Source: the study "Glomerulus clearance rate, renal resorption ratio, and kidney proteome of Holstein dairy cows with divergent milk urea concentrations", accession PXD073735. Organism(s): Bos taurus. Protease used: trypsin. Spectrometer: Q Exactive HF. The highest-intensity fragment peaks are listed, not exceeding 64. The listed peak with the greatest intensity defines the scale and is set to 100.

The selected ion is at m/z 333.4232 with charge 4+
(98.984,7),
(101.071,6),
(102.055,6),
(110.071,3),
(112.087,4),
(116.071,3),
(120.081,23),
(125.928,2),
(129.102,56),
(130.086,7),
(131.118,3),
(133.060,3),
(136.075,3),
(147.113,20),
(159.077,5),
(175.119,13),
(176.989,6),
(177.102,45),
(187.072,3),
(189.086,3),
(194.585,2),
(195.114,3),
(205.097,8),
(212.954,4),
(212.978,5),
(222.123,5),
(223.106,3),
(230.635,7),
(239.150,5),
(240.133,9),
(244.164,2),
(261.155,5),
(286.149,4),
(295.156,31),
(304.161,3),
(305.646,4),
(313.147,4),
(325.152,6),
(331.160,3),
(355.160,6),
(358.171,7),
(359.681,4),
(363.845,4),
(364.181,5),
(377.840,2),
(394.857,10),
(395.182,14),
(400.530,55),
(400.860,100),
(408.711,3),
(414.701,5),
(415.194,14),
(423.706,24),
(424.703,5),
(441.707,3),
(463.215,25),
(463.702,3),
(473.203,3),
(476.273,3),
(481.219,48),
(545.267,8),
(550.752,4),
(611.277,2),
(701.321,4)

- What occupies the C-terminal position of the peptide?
  Arginine, R.

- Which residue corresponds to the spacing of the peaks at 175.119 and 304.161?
  The residue matching the gap of 129.042 is glutamate (E), residue mass 129.043.

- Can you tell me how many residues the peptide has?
  Residues: 10.

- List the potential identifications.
  IQKDQEERER, confident, 99%

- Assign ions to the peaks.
  m/z 175.119: y1
m/z 304.161: y2
m/z 230.635: y3(2+)
m/z 295.156: y4(2+)
m/z 359.681: y5(2+)
m/z 423.706: y6(2+)
m/z 481.219: y7(2+)
m/z 545.267: y8(2+)
m/z 363.845: y8(3+)
m/z 286.149: y2-H2O
m/z 222.123: y3-NH3(2+)
m/z 701.321: y5-NH3
m/z 414.701: y6-H2O(2+)
m/z 415.194: y6-NH3(2+)
m/z 101.071: imm. Q
m/z 102.055: imm. E
m/z 112.087: imm. R-NH3
m/z 364.181: y8(3+)+i